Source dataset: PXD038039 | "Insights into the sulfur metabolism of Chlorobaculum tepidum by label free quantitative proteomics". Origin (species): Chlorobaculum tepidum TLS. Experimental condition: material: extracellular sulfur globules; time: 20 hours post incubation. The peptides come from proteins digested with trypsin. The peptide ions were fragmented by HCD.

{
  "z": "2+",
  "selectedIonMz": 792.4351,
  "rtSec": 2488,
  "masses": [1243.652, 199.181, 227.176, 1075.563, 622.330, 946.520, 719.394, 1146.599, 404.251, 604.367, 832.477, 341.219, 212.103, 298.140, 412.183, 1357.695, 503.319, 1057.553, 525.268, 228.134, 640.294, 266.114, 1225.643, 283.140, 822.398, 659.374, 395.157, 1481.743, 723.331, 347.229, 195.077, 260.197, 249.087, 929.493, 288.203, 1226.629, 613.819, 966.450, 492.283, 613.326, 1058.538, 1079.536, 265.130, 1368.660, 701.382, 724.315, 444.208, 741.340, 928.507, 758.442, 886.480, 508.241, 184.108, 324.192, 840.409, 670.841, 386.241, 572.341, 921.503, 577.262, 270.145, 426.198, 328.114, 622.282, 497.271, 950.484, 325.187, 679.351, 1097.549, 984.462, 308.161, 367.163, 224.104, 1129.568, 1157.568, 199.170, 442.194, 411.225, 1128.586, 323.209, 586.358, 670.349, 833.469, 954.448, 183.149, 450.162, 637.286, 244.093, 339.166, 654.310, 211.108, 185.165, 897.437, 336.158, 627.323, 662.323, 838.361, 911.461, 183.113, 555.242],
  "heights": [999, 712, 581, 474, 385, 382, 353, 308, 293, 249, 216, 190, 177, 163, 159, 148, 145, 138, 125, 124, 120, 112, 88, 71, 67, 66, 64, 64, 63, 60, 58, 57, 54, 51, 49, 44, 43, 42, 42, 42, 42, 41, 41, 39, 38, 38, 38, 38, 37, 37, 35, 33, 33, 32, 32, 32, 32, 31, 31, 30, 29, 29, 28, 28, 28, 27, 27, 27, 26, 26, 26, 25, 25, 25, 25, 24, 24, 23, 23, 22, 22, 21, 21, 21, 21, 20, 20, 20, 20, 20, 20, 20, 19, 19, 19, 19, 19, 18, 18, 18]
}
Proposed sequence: LLNPAENLDTVGSIK
Probability correct: 99%
Alternative assignments: -
Molecular formula: C69H118N18O24
Precursor error: -0.6 ppm
Matched intensity: 81%
Source protein: Dihydroorotase (pyrC, Q8KDK5)
Organism: Chlorobaculum tepidum
Observed mass: 1582.856 Da
Peaks accounted for: {"260.197": "y2", "347.229": "y3", "404.251": "y4", "503.319": "y5", "604.367": "y6", "719.394": "y7", "832.477": "y8", "946.520": "y9", "1075.563": "y10", "1146.599": "y11", "1243.652": "y12", "622.330": "y12++", "1357.695": "y13", "679.351": "y13++", "227.176": "b2", "341.219": "b3", "386.241": "y4-H2O", "586.358": "y6-H2O", "701.382": "y7-H2O", "928.507": "y9-H2O", "929.493": "y9-NH3", "1057.553": "y10-H2O", "1058.538": "y10-NH3", "1128.586": "y11-H2O", "1129.568": "y11-NH3", "1225.643": "y12-H2O", "1226.629": "y12-NH3", "613.326": "y12-H2O++", "613.819": "y12-NH3++", "670.349": "y13-H2O++", "670.841": "y13-NH3++", "323.209": "b3-H2O", "324.192": "b3-NH3", "492.283": "b5-NH3", "199.181": "a2", "184.108": "internal-NP-CO", "212.103": "internal-NP", "228.134": "internal-LN", "244.093": "internal-EN", "283.140": "internal-NPA", "298.140": "internal-PAE", "325.187": "internal-LNP", "412.183": "internal-NPAE", "444.208": "internal-NLDT", "525.268": "internal-PAENL", "640.294": "internal-PAENLD"}